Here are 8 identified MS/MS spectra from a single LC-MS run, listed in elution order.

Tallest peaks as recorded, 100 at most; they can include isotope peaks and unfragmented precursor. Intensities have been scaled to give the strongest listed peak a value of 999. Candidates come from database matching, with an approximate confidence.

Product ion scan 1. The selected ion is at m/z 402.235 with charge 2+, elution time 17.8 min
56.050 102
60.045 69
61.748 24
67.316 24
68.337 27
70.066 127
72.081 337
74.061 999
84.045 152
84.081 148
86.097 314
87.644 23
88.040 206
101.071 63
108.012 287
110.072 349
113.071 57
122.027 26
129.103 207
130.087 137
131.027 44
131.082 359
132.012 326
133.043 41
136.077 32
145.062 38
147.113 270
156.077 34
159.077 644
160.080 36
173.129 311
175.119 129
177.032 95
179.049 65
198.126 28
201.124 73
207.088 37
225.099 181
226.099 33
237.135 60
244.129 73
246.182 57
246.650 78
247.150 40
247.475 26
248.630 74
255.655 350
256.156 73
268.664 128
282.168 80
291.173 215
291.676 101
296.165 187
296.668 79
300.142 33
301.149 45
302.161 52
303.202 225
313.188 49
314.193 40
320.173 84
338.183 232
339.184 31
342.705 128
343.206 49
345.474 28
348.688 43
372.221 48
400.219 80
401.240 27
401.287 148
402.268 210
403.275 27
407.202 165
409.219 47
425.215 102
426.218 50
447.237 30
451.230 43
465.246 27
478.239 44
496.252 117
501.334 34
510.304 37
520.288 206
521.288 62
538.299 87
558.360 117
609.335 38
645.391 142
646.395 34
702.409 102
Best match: TGSGVVGVK [near certain, 99%]
Peak assignments: 74.061 (a(1)), 159.077 (b(2)), 131.082 (a(2)), 72.081 (immonium V), 147.113 (y(1)), 303.202 (y(3)), 129.103 (y(1)-H2O), 84.081 (immonium K-NH3), 645.391 (y(7)), 130.087 (y(1)-NH3), 342.705 (y(8)-H2O 2+), 558.360 (y(6)), 702.409 (y(8)), 244.129 (internal-SGV), 60.045 (immonium S), 246.182 (y(2)), 313.188 (internal-GVVG), 343.206 (y(8)-H2O 2+ isotope), 301.149 (internal-GSGV), 160.080 (b(2) isotope), 501.334 (y(5)), 646.395 (y(7) isotope)

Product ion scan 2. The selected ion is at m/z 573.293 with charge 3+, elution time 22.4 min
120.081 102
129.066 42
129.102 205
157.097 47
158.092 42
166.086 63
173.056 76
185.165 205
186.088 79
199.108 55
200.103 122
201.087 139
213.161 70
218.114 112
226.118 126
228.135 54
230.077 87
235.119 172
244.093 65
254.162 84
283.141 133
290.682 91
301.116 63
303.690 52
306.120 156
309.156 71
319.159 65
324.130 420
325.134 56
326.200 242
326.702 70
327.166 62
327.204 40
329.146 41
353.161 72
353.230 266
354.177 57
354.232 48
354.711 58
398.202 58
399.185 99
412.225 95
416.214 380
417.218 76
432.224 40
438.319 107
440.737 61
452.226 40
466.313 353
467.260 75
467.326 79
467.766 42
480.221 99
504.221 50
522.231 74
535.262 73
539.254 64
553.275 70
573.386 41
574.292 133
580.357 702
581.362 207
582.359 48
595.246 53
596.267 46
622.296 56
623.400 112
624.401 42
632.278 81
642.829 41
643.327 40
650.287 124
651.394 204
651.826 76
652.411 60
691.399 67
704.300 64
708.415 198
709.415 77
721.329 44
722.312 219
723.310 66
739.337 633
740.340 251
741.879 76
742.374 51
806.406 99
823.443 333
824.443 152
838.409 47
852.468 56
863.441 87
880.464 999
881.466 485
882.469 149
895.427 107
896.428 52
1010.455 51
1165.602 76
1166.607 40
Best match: RPVINAGDGVGEHPTQA [near certain, 99%]
Peak assignments: 880.464 (b(9)), 580.357 (b(5)), 739.337 (y(7)), 881.466 (b(9) isotope), 324.130 (internal-GEH), 416.214 (y(4)), 466.313 (b(4)), 823.443 (b(8)), 353.230 (b(3)), 740.340 (y(7) isotope), 326.200 (b(6) 2+), 722.312 (y(7)-NH3), 581.362 (b(5) isotope), 185.165 (internal-VI-CO), 129.102 (internal-GV-CO), 651.394 (b(6)), 708.415 (b(7)), 235.119 (internal-HP), 306.120 (internal-GEH-H2O), 824.443 (b(8) isotope), 882.469 (b(9) 2nd isotope), 201.087 (y(2)-NH3), 200.103 (y(2)-H2O), 218.114 (y(2)), 623.400 (a(6)), 438.319 (a(4)), 895.427 (y(9)), 399.185 (y(4)-NH3), 412.225 (b(8) 2+), 290.682 (b(5) 2+), 863.441 (b(9)-NH3), 230.077 (internal-GDG), 254.162 (b(2)), 186.088 (internal-NA), 709.415 (b(7) isotope), 173.056 (internal-GD), 1165.602 (b(12)), 417.218 (y(4) isotope), 741.879 (b(15)-H2O 2+), 651.826 (b(13) 2+), 535.262 (y(5)-H2O), 309.156 (internal-PTQ-H2O), 213.161 (internal-VI), 326.702 (b(6) 2+ isotope), 553.275 (y(5)), 723.310 (y(7)-NH3 isotope), 319.159 (y(3)), 244.093 (internal-AGD), 301.116 (internal-AGDG), 327.166 (internal-PTQ), 440.737 (b(9) 2+), 398.202 (y(4)-H2O), 354.711 (b(7) 2+), 852.468 (a(9)), 325.134 (internal-GEH isotope), 199.108 (internal-PT), 228.135 (internal-IN), 896.428 (y(9) isotope), 1010.455 (y(10)), 742.374 (b(15)-H2O 2+ isotope), 354.232 (b(3) isotope), 157.097 (internal-GV), 838.409 (y(8)), 721.329 (y(7)-H2O), 624.401 (a(6) isotope), 158.092 (internal-NA-CO), 129.066 (internal-AG), 329.146 (internal-GDGV), 642.829 (b(13)-H2O 2+), 432.224 (b(9)-NH3 2+), 1166.607 (b(12) isotope), 327.204 (internal-VIN), 643.327 (b(13)-H2O 2+ isotope)

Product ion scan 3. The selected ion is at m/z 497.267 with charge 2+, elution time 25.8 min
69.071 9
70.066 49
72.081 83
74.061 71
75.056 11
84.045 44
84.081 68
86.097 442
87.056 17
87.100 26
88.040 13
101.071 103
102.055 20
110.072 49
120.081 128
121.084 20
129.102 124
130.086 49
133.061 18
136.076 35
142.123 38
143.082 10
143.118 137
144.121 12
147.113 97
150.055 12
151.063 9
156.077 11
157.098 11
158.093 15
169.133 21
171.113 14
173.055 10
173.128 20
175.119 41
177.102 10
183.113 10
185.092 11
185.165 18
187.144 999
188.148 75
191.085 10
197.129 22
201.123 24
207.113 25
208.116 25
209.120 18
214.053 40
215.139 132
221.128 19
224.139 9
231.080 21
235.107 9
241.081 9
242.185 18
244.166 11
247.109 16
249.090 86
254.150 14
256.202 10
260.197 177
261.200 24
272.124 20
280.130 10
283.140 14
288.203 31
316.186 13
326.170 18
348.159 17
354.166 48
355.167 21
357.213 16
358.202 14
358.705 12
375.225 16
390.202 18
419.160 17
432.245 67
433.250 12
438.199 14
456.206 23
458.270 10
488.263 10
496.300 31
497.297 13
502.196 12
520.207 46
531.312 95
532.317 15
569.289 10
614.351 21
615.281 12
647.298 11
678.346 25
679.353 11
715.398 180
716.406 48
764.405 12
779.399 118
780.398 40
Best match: TITM[Oxidation]VGDLK [near certain, 99%]
Peak assignments: 187.144 (a(2)), 86.097 (immonium L/I), 715.398 (y(7)-CH4SO), 260.197 (y(2)), 215.139 (b(2)), 129.102 (y(1)-H2O), 779.399 (y(7)), 147.113 (y(1)), 531.312 (y(5)), 249.090 (internal-TM[Oxidation]), 72.081 (immonium V), 188.148 (a(2) isotope), 74.061 (a(1)), 84.081 (immonium K-NH3), 432.245 (y(4)), 130.086 (y(1)-NH3), 716.406 (y(7)-CH4SO isotope), 780.398 (y(7) isotope), 87.100 (immonium L/I isotope), 678.346 (y(6)), 261.200 (y(2) isotope), 197.129 (b(2)-H2O), 231.080 (internal-TM[Oxidation]-H2O), 614.351 (y(6)-CH4SO), 272.124 (internal-VGD), 390.202 (y(7) 2+), 242.185 (y(2)-H2O), 419.160 (internal-M[Oxidation]VGD), 348.159 (internal-TM[Oxidation]V), 375.225 (y(3)), 247.109 (internal-M[Oxidation]V), 357.213 (y(3)-H2O), 532.317 (y(5) isotope), 358.202 (y(7)-CH4SO 2+), 88.040 (immonium D), 316.186 (b(3)), 433.250 (y(4) isotope), 358.705 (y(7)-CH4SO 2+ isotope), 679.353 (y(6) isotope), 157.098 (internal-VG), 488.263 (prec-H2O 2+), 173.055 (internal-GD)

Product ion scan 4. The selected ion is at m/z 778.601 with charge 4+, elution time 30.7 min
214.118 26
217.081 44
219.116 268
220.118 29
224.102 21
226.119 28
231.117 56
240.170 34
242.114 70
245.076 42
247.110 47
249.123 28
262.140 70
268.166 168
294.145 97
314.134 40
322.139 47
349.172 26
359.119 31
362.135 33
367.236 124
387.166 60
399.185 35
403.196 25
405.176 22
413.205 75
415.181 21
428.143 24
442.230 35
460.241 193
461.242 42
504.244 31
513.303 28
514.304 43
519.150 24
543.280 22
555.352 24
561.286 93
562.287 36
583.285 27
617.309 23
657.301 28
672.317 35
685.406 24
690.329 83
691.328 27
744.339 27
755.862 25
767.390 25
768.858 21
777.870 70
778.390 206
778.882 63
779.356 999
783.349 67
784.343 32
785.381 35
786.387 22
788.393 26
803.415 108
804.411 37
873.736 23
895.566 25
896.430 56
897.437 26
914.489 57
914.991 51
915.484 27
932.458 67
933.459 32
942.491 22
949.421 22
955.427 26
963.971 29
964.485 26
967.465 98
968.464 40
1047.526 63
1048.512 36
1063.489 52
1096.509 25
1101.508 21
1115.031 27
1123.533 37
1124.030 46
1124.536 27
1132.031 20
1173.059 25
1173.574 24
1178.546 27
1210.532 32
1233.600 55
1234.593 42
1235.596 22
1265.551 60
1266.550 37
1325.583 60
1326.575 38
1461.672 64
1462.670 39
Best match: M[Oxidation]VDENC[Carbamidomethyl]VGFDHTVKPVSDMELETPTDK isolated at M+2 [near certain, 98%]
Peak assignments: 219.116 (a(2)), 460.241 (y(4)), 803.415 (y(7)), 561.286 (y(5)), 690.329 (y(6)), 262.140 (y(2)), 932.458 (y(8)), 1461.672 (y(13)), 1325.583 (b(23) 2+), 1265.551 (y(11)), 1063.489 (y(9)), 247.110 (b(2)), 1124.030 (y(20) 2+ isotope), 461.242 (y(4) isotope), 314.134 (internal-PTD), 1462.670 (y(13) isotope), 1123.533 (y(20) 2+), 1266.550 (y(11) isotope), 804.411 (y(7) isotope), 562.287 (y(5) isotope), 672.317 (y(6)-H2O), 399.185 (internal-PVSD), 442.230 (y(4)-H2O), 362.135 (b(3)), 1210.532 (b(21) 2+), 933.459 (y(8) isotope), 359.119 (internal-DEN), 963.971 (y(17) 2+), 220.118 (a(2) isotope), 1115.031 (y(20)-NH3 2+), 1124.536 (y(20) 2+ 2nd isotope), 691.328 (y(6) isotope), 1178.546 (y(10)), 1173.059 (y(21) 2+), 519.150 (internal-DENC[Carbamidomethyl]), 873.736 (y(23) 3+), 543.280 (y(5)-H2O), 415.181 (internal-TPTD)

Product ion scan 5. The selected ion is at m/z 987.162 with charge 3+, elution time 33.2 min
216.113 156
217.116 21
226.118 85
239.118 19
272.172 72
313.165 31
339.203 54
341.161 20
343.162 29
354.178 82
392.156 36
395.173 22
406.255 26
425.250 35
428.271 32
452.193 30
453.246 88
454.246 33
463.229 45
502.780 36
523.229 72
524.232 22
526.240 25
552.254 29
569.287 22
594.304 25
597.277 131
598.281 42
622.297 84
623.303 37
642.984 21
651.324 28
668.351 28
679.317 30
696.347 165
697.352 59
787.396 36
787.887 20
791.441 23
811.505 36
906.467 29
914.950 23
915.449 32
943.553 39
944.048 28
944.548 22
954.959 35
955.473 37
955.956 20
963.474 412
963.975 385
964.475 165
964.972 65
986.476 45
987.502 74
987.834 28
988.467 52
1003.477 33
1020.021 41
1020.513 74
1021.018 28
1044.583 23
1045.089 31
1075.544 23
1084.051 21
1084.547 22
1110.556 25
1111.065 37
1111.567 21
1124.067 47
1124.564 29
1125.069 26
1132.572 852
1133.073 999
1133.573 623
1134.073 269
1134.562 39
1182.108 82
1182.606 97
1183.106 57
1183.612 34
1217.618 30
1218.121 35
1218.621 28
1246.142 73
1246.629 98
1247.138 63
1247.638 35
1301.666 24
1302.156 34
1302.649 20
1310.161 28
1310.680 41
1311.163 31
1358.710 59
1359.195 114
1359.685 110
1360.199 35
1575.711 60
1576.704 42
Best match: [Carbamidomethyl]-WPQGAVPQLPPSAPATSEMTTTPERPR [very likely, 85%] or something unlisted [long shot, 15%]
Peak assignments: 1133.073 (y(21) 2+ isotope), 1132.572 (y(21) 2+), 1133.573 (y(21) 2+ 2nd isotope), 963.474 (y(18) 2+), 963.975 (y(18) 2+ isotope), 1134.073 (y(21) 2+ 3rd isotope), 696.347 (b(6)), 964.475 (y(18) 2+ 2nd isotope), 216.113 (a(1)), 597.277 (b(5)), 1182.606 (y(22) 2+ isotope), 453.246 (internal-PQGAV), 226.118 (internal-PQ), 354.178 (internal-PQGA), 1182.108 (y(22) 2+), 1020.513 (y(19) 2+ isotope), 1246.142 (y(24) 2+), 272.172 (y(2)), 964.972 (y(18) 2+ 3rd isotope), 697.352 (b(6) isotope), 1358.710 (y(26) 2+), 1183.106 (y(22) 2+ 2nd isotope), 339.203 (internal-PQL), 1124.067 (y(21)-NH3 2+), 598.281 (b(5) isotope), 1020.021 (y(19) 2+), 787.396 (y(14) 2+), 954.959 (y(18)-NH3 2+), 1183.612 (y(22) 2+ 3rd isotope), 1302.156 (y(25)-NH3 2+ isotope), 454.246 (internal-PQGAV isotope), 915.449 (y(17) 2+ isotope), 428.271 (y(3)), 313.165 (a(2)), 1217.618 (y(10)), 452.193 (b(3)-NH3), 679.317 (b(6)-NH3), 1124.564 (y(21)-NH3 2+ isotope), 1218.621 (y(10) isotope), 1310.161 (y(25) 2+), 668.351 (a(6)), 1021.018 (y(19) 2+ 2nd isotope), 1125.069 (y(21)-NH3 2+ 2nd isotope), 526.240 (b(4)), 1301.666 (y(25)-NH3 2+), 1075.544 (y(20)-NH3 2+), 914.950 (y(17) 2+), 1084.547 (y(20) 2+ isotope), 569.287 (a(5)), 1084.051 (y(20) 2+), 217.116 (a(1) isotope), 1302.649 (y(25)-NH3 2+ 2nd isotope), 341.161 (b(2))

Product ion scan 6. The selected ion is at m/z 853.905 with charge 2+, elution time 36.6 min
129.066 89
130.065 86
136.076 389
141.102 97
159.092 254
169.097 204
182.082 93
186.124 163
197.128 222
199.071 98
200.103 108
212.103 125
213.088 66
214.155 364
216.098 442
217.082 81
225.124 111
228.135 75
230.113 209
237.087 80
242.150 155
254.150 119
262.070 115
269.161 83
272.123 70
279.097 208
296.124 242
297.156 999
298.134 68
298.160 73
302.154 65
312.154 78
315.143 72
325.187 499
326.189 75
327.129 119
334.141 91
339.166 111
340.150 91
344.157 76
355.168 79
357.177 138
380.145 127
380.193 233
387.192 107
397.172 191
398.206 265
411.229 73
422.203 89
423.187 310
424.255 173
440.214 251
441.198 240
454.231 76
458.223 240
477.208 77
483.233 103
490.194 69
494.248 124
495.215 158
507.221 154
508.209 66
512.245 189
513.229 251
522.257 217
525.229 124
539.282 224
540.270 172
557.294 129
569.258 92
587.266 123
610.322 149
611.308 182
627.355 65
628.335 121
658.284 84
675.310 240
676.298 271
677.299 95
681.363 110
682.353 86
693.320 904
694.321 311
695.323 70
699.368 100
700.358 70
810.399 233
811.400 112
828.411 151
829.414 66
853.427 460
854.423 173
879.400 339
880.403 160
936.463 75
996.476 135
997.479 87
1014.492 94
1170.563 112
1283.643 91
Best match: QIDTVAAEWPAQTNY [near certain, 99%]
Peak assignments: 297.156 (internal-PAQ), 693.320 (y(6)), 216.098 (internal-TN), 136.076 (immonium Y), 214.155 (a(2)), 879.400 (y(7)), 694.321 (y(6) isotope), 676.298 (y(6)-NH3), 398.206 (internal-PAQT), 159.092 (immonium W), 440.214 (b(4)-H2O), 296.124 (y(2)), 441.198 (b(4)-NH3), 675.310 (y(6)-H2O), 458.223 (b(4)), 810.399 (b(8)-H2O), 539.282 (b(5)-H2O), 230.113 (internal-QT), 279.097 (y(2)-NH3), 169.097 (internal-PA), 397.172 (y(3)), 512.245 (internal-PAQTN), 611.308 (b(6)-NH3), 540.270 (b(5)-NH3), 880.403 (y(7) isotope), 242.150 (b(2)), 507.221 (y(4)-H2O), 828.411 (b(8)), 610.322 (b(6)-H2O), 357.177 (b(3)), 996.476 (b(9)-H2O), 557.294 (b(5)), 380.145 (y(3)-NH3), 212.103 (internal-QT-H2O), 525.229 (y(4)), 628.335 (b(6)), 811.400 (b(8)-H2O isotope), 339.166 (b(3)-H2O), 225.124 (b(2)-NH3), 681.363 (b(7)-H2O), 200.103 (internal-AQ), 483.233 (internal-WPAQ), 699.368 (b(7)), 199.071 (internal-DT-H2O), 141.102 (internal-PA-CO), 677.299 (y(6)-NH3 isotope), 1014.492 (b(9)), 182.082 (y(1)), 340.150 (b(3)-NH3), 997.479 (b(9)-H2O isotope), 217.082 (internal-DT), 344.157 (internal-QTN), 298.160 (internal-PAQ isotope), 272.123 (internal-AAE), 695.323 (y(6) 2nd isotope), 829.414 (b(8) isotope), 508.209 (y(4)-NH3)

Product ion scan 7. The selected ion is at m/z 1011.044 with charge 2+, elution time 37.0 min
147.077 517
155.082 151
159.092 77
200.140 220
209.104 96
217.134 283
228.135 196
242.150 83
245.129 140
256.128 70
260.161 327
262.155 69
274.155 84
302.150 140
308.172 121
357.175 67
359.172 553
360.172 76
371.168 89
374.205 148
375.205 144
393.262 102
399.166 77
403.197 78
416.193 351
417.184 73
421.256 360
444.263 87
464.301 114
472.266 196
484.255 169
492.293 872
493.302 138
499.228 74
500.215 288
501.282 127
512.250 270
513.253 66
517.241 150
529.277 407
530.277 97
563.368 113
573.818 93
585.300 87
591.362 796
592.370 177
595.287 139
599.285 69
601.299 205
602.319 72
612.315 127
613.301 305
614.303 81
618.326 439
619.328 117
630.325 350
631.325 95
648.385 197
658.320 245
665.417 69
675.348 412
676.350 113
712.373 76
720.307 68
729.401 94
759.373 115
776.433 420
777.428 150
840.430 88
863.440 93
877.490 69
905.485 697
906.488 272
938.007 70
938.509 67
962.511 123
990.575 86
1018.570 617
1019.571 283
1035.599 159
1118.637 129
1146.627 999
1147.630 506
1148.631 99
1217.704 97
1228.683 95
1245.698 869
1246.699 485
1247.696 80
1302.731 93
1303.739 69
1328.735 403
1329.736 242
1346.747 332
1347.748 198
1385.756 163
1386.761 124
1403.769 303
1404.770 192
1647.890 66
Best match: AIVHAVGQELQVTGPFNLQ [near certain, 99%]
Peak assignments: 1146.627 (b(11)), 492.293 (b(5)), 1245.698 (b(12)), 591.362 (b(6)), 905.485 (b(9)), 1018.570 (b(10)), 359.172 (internal-PFN), 147.077 (y(1)), 1147.630 (b(11) isotope), 1246.699 (b(12) isotope), 618.326 (y(5)), 675.348 (y(6)), 1328.735 (b(13)-H2O), 421.256 (b(4)), 416.193 (internal-GPFN), 1346.747 (b(13)), 260.161 (y(2)), 1403.769 (b(14)), 217.134 (internal-PF-CO), 1019.571 (b(10) isotope), 906.488 (b(9) isotope), 658.320 (y(6)-NH3), 1329.736 (b(13)-H2O isotope), 200.140 (internal-QV-CO), 601.299 (y(5)-NH3), 1347.748 (b(13) isotope), 648.385 (b(7)), 228.135 (internal-QV), 1404.770 (b(14) isotope), 592.370 (b(6) isotope), 1385.756 (b(14)-H2O), 155.082 (internal-GP), 374.205 (y(3)), 375.205 (internal-FNL), 245.129 (internal-PF), 302.150 (internal-GPF), 1118.637 (a(11)), 1386.761 (b(14)-H2O isotope), 308.172 (internal-VHA), 619.328 (y(5) isotope), 759.373 (y(7)-NH3), 464.301 (a(5)), 676.350 (y(6) isotope), 563.368 (a(6)), 393.262 (a(4)), 1148.631 (b(11) 2nd isotope), 1217.704 (a(12)), 209.104 (internal-HA), 573.818 (b(11) 2+), 990.575 (a(10)), 242.150 (y(2)-H2O), 1247.696 (b(12) 2nd isotope), 403.197 (internal-TGPF), 360.172 (internal-PFN isotope), 256.128 (internal-TGP), 938.007 (b(18) 2+), 877.490 (a(9)), 357.175 (y(3)-NH3), 938.509 (b(18) 2+ isotope), 1647.890 (b(16))

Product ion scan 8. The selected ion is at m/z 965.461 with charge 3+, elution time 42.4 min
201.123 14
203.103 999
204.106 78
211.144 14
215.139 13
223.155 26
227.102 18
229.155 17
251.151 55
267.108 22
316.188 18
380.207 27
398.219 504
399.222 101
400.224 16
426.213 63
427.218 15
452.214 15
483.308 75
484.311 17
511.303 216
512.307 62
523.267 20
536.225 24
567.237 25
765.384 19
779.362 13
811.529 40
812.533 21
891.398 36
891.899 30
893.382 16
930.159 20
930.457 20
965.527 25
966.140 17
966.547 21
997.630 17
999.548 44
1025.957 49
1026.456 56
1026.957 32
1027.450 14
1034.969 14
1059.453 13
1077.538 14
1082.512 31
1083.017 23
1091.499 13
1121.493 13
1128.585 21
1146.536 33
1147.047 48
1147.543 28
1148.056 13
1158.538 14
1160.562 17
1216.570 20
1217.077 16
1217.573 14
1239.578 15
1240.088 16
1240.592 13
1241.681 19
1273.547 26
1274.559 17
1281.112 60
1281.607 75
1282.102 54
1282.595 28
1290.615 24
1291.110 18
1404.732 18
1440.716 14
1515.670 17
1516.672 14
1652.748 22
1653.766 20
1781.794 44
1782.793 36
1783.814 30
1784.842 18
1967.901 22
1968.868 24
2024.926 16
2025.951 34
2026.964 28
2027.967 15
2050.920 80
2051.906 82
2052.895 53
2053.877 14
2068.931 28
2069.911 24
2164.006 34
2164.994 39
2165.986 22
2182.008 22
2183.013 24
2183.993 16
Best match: IFHLPPQEDTYVEVDLEHEWTIPS [very likely, 90%]
Peak assignments: 203.103 (y(2)), 398.219 (b(3)), 511.303 (b(4)), 399.222 (y(4)-H2O), 204.106 (y(2) isotope), 483.308 (a(4)), 1281.607 (b(21)-H2O 2+ isotope), 426.213 (y(7)-H2O 2+), 512.307 (b(4) isotope), 1281.112 (b(21)-H2O 2+), 251.151 (internal-HL), 1282.102 (b(21)-H2O 2+ 2nd isotope), 1147.047 (b(19) 2+ isotope), 2025.951 (b(17)), 1146.536 (b(19) 2+), 1282.595 (b(21)-H2O 2+ 3rd isotope), 1147.543 (b(19) 2+ 2nd isotope), 2026.964 (b(17) isotope), 380.207 (b(3)-H2O), 223.155 (internal-HL-CO), 567.237 (internal-PPQED), 267.108 (internal-EH), 316.188 (y(3)), 484.311 (a(4) isotope), 1160.562 (b(10)-H2O), 1240.088 (b(20) 2+ isotope), 400.224 (y(4)-H2O isotope), 1239.578 (b(20) 2+), 2027.967 (b(17) 2nd isotope), 452.214 (internal-PPQE), 1077.538 (b(9)), 211.144 (internal-LP), 1440.716 (b(12)), 1240.592 (b(20) 2+ 2nd isotope), 215.139 (internal-TI)

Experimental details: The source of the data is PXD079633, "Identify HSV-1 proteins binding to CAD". The sample derives from Homo sapiens. The study asks which herpes simplex virus 1 proteins bind the host enzyme CAD, which HSV-1 activates to drive pyrimidine synthesis and RelA deamidation. HEK293T cells expressing Flag-tagged CAD were infected with HSV-1, and CAD complexes were pulled down with anti-Flag beads (IgG beads as control) for LC-MS/MS identification of interacting proteins. Anti-Flag or IgG agarose pull-down from HSV-1-infected HEK293T expressing Flag-CAD; on-bead DTT/IAA reduction-alkylation, trypsin digestion, C18 desalting; C18 PepMap nanoLC, Q Exactive positive mode, top-14 DDA; Proteome Discoverer SEQUEST with Minora label-free quantification. Sample details: strain: HEK293T; material: cell lysate; genotype: overexpression of Flag-tagged CAD; treatment: HSV-1 infection. Proteins were digested with trypsin. Run on Q Exactive, fragmented with HCD.